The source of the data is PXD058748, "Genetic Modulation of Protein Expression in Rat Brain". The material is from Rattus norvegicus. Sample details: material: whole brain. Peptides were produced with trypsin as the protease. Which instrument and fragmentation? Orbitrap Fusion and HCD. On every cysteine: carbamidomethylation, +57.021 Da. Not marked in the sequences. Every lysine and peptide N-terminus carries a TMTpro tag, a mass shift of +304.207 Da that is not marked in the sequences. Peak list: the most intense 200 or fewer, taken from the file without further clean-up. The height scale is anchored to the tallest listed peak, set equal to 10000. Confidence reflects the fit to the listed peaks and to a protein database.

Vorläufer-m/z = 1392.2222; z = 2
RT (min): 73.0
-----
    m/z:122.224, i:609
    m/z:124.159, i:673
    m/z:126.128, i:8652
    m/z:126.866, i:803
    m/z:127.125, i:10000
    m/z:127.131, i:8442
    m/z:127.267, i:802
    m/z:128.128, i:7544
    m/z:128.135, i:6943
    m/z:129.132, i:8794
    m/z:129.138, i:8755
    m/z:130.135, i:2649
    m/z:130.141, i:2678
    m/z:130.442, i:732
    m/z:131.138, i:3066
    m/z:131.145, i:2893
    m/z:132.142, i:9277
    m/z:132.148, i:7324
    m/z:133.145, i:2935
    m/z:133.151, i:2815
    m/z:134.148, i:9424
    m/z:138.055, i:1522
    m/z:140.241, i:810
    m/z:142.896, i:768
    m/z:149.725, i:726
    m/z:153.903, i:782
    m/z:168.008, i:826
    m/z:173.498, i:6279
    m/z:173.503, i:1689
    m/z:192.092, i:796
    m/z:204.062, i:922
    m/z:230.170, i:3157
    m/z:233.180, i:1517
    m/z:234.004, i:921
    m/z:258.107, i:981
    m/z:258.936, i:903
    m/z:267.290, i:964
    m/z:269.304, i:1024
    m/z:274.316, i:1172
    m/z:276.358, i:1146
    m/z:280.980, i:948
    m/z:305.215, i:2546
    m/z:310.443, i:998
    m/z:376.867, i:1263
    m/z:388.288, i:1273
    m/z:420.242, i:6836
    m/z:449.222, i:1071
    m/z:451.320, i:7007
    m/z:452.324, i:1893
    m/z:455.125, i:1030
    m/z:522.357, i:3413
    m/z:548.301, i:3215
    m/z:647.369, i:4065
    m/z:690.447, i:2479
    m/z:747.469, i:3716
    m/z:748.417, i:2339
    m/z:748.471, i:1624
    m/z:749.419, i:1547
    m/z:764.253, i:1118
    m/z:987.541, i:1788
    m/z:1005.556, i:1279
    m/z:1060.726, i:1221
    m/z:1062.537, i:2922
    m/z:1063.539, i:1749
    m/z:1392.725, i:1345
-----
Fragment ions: [(451.320, "y1"), (522.357, "y2"), (690.447, "y4"), (747.469, "y5"), (1005.556, "y7"), (420.242, "b1"), (548.301, "b2"), (647.369, "b3"), (748.417, "b4"), (1062.537, "b7"), (987.541, "y7-H2O"), (305.215, "intact tag"), (126.128, "tag reporter"), (127.125, "tag reporter"), (127.131, "tag reporter"), (128.128, "tag reporter"), (128.135, "tag reporter"), (129.132, "tag reporter"), (129.138, "tag reporter"), (130.135, "tag reporter"), (130.141, "tag reporter"), (131.138, "tag reporter"), (131.145, "tag reporter"), (132.142, "tag reporter"), (132.148, "tag reporter"), (133.145, "tag reporter"), (133.151, "tag reporter"), (134.148, "tag reporter"), (452.324, "y1 iso1"), (748.471, "y5 iso1"), (749.419, "b4 iso1"), (1063.539, "b7 iso1")]
Call: DQVTAQDVFQDNIEEGPAAK
Probability correct: 99%
Modifications: only the fixed ones; Theoretical neutral mass: 2782.4270 Da; Mass error: +1.0 ppm; Share of listed intensity explained: 79%; Bonds covered: 10 of 19; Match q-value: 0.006; Residues whose order the peaks leave open: A5-D7, V8-I13, P17-A18